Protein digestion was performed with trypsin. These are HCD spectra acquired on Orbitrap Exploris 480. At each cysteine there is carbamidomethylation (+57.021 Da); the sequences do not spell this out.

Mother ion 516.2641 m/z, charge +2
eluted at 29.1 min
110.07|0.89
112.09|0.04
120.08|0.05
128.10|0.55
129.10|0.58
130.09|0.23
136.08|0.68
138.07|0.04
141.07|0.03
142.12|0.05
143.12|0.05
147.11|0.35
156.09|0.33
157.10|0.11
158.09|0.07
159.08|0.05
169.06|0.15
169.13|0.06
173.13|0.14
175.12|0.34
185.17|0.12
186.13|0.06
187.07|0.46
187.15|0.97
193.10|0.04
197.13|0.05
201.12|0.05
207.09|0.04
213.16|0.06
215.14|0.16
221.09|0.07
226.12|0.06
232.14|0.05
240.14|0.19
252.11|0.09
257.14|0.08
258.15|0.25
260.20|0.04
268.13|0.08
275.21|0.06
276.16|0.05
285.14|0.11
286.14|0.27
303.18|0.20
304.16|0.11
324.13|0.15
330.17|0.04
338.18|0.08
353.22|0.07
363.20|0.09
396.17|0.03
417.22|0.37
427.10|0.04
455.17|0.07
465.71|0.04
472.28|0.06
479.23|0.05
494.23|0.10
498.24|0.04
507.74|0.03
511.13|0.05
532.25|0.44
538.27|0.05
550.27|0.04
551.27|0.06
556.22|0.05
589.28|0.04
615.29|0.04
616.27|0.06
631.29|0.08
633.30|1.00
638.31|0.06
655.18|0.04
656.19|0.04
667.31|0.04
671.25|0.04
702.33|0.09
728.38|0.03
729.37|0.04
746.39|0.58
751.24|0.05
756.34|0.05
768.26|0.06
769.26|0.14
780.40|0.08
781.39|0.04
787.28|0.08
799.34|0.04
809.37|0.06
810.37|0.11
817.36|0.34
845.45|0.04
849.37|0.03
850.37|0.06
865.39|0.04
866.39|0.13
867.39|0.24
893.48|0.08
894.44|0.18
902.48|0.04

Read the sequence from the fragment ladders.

Charge 2+ and m/z 516.2641 put the neutral mass of the precursor at 1030.514 Da.

Start at 19.018 (water plus a proton) and follow the y series from the C-terminus:
y1 175.12: +156.10 = R
y2 303.18: +128.06 = Q
y3 417.22: +114.04 = N
y4 532.25: +115.03 = a gap consistent with D
y5 633.30: +101.05 = T
y6 746.39: +113.09 = L/I
y7 845.45: +99.06 = V
y8 902.48: +57.03 = G
From the final y ion to the whole peptide (MH+): 129.04 = E

The b-ion series, read from the N-terminus, with a start of 1.007 (one proton):
b(n) 187.07: +186.06 = a mass that would fit W, or A + D, or E + G
b(n) 286.14: +99.07 = V

That gives EGVLT[gap 115.03]NQR; these steps do not settle the rest. L = Leu or Ile.

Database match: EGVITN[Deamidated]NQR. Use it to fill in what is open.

115.03 = N[Deamidated] (calculated 115.027)
The peptide's calculated mass is 1030.504 Da.

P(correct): 0.95
Labelled peaks: 112.09 is Imm-R-NH3, 158.09 is y1-NH3, 159.08 is a2, 169.06 is b2-H2O, 175.12 is y1, 187.07 is b2, 258.15 is a3, 268.13 is b3-H2O, 286.14 is b3, 303.18 is y2, 330.17 is internal ITN[Deamidated], 417.22 is y3, 532.25 is y4, 615.29 is y5-H2O, 616.27 is y5-NH3, 633.30 is y5, 746.39 is y6, 845.45 is y7, 902.48 is y8